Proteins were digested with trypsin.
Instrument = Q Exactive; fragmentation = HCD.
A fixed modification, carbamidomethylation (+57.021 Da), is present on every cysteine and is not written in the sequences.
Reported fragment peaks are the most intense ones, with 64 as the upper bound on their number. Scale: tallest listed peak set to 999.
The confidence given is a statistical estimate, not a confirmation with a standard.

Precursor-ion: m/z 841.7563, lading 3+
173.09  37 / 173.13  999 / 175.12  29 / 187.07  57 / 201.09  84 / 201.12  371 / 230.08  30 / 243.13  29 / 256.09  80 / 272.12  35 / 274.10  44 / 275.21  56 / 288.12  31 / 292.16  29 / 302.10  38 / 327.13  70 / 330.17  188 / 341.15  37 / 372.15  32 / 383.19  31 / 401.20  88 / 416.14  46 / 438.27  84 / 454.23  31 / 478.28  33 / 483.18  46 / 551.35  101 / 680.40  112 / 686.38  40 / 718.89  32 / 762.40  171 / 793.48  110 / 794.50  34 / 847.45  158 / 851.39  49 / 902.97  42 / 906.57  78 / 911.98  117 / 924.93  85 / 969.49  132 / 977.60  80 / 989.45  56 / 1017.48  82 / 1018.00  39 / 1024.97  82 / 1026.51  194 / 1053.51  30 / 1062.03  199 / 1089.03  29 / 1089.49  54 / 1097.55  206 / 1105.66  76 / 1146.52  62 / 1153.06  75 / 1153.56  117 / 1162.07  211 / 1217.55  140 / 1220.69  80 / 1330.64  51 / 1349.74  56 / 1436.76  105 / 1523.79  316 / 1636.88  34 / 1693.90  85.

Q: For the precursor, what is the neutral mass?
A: (m/z − 1.00728) × 3 = 2522.247 Da.

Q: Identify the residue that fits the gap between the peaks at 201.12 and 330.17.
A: Spacing 129.05 -> glutamate (E), residue mass 129.04.

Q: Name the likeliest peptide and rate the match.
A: SIEAANDEGISSEDQALLELYKK (confidence 0.99)

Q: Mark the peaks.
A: 173.13 a2, 187.07 int. EG, 201.09 int. EA, 201.12 b2, 230.08 int. ND, 243.13 int. IE, 272.12 int. EAA, 275.21 y2, 292.16 int. YK, 302.10 int. DEG, 330.17 b3, 372.15 int. AAND, 383.19 b4-H2O, 401.20 b4, 416.14 int. NDEG, 438.27 y3, 454.23 b5-H2O, 551.35 y4, 680.40 y5, 718.89 y12²⁺, 762.40 y13²⁺, 793.48 y6, 847.45 y15²⁺, 902.97 y16-H2O²⁺, 906.57 y7, 911.98 y16²⁺, 969.49 y17²⁺, 977.60 y8, 1018.00 y18-NH3²⁺, 1026.51 y18²⁺, 1053.51 y19-NH3²⁺, 1062.03 y19²⁺, 1089.03 y20-NH3²⁺, 1097.55 y20²⁺, 1105.66 y9, 1153.06 y21-H2O²⁺, 1153.56 y21-NH3²⁺, 1162.07 y21²⁺, 1220.69 y10, 1349.74 y11, 1436.76 y12, 1523.79 y13, 1636.88 y14, 1693.90 y15

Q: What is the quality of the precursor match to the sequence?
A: The deviation from the calculated m/z of 841.7535 is +3.3 ppm.

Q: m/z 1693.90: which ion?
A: The peak at m/z 1693.90 is y15: the last 15 residues (GISSEDQALLELYKK), charge 1+.